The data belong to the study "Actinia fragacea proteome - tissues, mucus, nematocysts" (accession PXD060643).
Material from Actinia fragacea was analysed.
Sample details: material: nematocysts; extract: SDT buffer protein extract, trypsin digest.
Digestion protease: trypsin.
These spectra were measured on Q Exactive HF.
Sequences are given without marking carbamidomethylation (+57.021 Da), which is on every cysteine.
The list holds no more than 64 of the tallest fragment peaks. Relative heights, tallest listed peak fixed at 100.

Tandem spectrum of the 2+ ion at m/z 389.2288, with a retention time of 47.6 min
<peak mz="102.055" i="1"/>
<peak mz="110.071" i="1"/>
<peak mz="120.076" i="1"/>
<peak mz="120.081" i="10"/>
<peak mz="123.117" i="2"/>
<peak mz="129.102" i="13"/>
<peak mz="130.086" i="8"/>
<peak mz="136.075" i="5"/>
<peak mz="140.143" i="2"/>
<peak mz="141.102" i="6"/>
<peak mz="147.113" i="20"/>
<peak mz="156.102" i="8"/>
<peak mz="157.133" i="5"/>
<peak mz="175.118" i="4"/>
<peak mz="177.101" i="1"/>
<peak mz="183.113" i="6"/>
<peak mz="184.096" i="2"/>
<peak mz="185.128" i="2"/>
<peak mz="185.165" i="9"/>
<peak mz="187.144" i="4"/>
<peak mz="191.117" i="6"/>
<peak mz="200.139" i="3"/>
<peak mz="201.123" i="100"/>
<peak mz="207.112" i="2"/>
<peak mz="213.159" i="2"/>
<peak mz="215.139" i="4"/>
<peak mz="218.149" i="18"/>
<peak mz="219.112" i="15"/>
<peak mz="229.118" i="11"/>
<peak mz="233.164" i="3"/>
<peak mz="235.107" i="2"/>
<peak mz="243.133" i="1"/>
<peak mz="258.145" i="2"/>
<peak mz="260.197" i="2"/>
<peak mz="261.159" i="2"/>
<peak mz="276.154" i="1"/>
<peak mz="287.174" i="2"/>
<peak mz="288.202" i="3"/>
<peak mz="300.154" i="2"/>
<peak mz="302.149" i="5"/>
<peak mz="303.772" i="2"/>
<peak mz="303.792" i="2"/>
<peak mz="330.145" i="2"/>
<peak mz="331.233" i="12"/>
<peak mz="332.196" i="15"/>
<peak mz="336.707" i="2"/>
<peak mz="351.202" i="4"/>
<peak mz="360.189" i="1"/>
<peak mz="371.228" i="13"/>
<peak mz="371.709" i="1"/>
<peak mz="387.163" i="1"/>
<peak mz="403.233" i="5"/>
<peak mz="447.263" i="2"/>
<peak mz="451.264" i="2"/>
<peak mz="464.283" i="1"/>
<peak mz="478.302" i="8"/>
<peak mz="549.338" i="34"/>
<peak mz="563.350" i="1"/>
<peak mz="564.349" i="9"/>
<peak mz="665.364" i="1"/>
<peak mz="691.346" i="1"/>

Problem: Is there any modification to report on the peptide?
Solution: No modification to report.

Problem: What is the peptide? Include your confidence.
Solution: DIAFLAK
Reliability: high, 95%

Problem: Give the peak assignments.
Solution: immonium F (120.08); y1-H2O (129.10); y1-NH3 (130.09); y1 (147.11); int. IA-CO (157.13); int. IA (185.13); int. AF-CO (191.12); y2-H2O (200.14); a2 (201.12); y2 (218.15); int. AF (219.11); b2 (229.12); int. FL-CO (233.16); int. FL (261.16); b3 (300.15); y3 (331.23); int. IAF (332.20); int. AFLA (403.23); y4 (478.30); y5 (549.34)

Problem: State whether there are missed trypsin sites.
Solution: None were missed.